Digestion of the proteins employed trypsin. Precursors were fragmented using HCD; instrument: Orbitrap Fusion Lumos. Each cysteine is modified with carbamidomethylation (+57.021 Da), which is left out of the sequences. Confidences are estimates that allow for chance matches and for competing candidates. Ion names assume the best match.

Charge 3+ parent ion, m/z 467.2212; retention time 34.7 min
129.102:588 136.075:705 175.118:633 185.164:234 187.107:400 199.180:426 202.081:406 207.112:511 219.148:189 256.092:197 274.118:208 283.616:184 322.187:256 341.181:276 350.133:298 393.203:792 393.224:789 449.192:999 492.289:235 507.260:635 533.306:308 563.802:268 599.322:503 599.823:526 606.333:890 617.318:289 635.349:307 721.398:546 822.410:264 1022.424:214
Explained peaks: 175.12 [y1], 322.19 [y2], 393.22 [y3], 492.29 [y4], 606.33 [y6], 822.41 [y8], 350.13 [b3], 207.11 [a2], 136.08 [immonium Y]
Candidate peptides:
1. AYDVESEGGVAFR	0.99
Modified residues: none
Formula: C61H90N16O22
Theoretical neutral mass: 1398.6416 Da
Precursor error: +0.2 ppm
Share of listed intensity explained: 35%
Bond coverage: 7 of 12
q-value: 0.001
Observed mass: 1398.642 Da
Stretches of unproven order: A1-D3, V4-E5, S6-E7